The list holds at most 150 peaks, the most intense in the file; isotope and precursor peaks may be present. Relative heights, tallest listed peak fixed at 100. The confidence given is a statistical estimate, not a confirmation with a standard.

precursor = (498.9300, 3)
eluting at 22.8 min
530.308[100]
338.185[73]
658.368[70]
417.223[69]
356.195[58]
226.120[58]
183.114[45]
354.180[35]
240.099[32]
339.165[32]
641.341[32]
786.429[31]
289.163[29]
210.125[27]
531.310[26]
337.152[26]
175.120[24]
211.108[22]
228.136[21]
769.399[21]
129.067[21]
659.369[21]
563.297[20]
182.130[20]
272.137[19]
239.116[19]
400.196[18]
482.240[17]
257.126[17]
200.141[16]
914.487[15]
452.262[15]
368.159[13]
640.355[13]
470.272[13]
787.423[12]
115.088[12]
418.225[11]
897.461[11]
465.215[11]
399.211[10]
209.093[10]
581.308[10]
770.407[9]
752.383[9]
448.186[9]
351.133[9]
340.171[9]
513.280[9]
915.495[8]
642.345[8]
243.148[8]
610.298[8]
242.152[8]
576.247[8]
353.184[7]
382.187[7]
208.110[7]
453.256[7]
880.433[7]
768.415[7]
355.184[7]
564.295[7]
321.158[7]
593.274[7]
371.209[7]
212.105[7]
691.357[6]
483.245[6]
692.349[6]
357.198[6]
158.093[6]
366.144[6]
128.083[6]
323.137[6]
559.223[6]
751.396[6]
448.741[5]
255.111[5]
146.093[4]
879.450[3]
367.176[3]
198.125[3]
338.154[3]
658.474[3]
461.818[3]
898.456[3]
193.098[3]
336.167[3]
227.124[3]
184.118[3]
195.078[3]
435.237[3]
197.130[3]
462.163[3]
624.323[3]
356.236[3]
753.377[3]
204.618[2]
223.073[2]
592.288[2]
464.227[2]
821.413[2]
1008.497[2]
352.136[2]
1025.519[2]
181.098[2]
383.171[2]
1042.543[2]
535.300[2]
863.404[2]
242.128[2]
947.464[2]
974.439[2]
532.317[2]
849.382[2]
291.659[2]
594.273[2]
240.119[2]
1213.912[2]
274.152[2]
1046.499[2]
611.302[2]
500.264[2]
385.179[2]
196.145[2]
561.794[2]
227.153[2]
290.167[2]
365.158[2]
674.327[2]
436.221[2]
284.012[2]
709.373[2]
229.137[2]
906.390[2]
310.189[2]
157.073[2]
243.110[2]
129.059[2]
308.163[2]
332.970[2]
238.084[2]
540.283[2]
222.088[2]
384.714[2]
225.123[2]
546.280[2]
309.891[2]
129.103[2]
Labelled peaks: y1-NH3 = 158.09, y1 = 175.12, internal QP-CO = 198.13, a2 = 200.14, b2-H2O = 210.13, b2-NH3 = 211.11, internal QP = 226.12, internal QP 13C = 227.12, b2 = 228.14, b2 13C = 229.14, internal QL = 242.15, internal QN = 243.11, internal QQ = 257.13, y2-NH3 = 272.14, y2 = 289.16, y2 13C = 290.17, b3-H2O = 338.19, b3-NH3 = 339.17, b3-NH3 13C = 340.17, internal QPQ = 354.18, internal QPQ 13C = 355.18, b3 = 356.20, b3 13C = 357.20, y3-H2O = 399.21, y3-NH3 = 400.20, y3 = 417.22, y3 13C = 418.23, b4-H2O = 435.24, b4-NH3 = 436.22, internal QPQQ = 482.24, internal QPQQ 13C = 483.25, y4-NH3 = 513.28, y4 = 530.31, y4 13C = 531.31, y4 13C2 = 532.32, y9-NH3++ = 561.79, b5-H2O = 563.30, b5-H2O 13C = 564.30, b5 = 581.31, internal PQQQQ = 610.30, internal PQQQQ 13C = 611.30, y5-NH3 = 641.34, y5-NH3 13C = 642.35, y5 = 658.37, y5 13C = 659.37, b6-H2O = 691.36, b6 = 709.37, y6-NH3 = 769.40, y6-NH3 13C = 770.41, y6 = 786.43, y7-NH3 = 897.46, y7-NH3 13C = 898.46, y7 = 914.49, y7 13C = 915.50, y8-NH3 = 1025.52, y8 = 1042.54
Peptide call: QVQPQQQQLQNR (0.90)
Mods: none
Chemical formula: C61H103N23O21
Intensity explained: 66%
Bonds covered: 10 of 11
Source protein: YTH domain-containing family protein 3 (YTHDF3, Q7Z739)
Residues whose order the peaks leave open: Q1-V2

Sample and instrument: Sample source (organism): Homo sapiens. MS2 fragmentation method: HCD.